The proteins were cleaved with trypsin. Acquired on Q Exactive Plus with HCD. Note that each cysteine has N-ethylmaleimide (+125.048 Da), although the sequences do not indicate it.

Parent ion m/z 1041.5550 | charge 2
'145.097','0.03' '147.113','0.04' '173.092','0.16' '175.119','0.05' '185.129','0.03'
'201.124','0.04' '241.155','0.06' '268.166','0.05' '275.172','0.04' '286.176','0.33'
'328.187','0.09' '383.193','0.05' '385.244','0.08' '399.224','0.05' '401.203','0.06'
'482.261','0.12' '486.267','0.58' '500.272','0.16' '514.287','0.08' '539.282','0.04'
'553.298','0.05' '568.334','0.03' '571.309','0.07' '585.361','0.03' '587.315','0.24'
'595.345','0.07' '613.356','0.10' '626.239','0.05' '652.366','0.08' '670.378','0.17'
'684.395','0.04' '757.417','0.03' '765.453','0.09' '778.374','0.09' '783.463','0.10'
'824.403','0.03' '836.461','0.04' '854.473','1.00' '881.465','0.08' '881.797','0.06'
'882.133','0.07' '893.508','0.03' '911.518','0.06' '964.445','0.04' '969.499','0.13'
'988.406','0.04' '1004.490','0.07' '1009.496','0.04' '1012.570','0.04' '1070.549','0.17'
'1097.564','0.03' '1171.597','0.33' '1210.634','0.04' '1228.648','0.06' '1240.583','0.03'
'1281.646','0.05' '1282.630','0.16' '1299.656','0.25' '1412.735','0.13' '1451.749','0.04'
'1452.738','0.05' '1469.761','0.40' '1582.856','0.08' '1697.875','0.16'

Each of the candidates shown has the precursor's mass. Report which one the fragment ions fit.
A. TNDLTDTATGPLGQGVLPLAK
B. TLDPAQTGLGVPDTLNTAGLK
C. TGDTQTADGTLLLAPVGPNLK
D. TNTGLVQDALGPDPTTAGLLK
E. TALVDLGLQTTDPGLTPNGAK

Answer: E

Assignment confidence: 0.99
Peak assignments: 145.097: a2; 147.113: y1; 173.092: b2; 185.129: internal AL; 201.124: y2-NH3; 268.166: b3-H2O; 275.172: y3; 286.176: b3; 328.187: internal LVD; 383.193: internal DPGL; 385.244: b4; 399.224: internal ALVD; 482.261: b5-H2O; 486.267: y5; 500.272: b5; 585.361: a6; 587.315: y6; 595.345: b6-H2O; 613.356: b6; 652.366: b7-H2O; 670.378: b7; 757.417: y8; 765.453: b8-H2O; 783.463: b8; 836.461: y9-H2O; 854.473: y9; 893.508: b9-H2O; 911.518: b9; 969.499: y10; 1012.570: b10; 1070.549: y11; 1171.597: y12; 1210.634: b12-H2O; 1228.648: b12; 1281.646: y13-H2O; 1282.630: y13-NH3; 1299.656: y13; 1412.735: y14; 1451.749: y15-H2O; 1452.738: y15-NH3; 1469.761: y15; 1582.856: y16; 1697.875: y17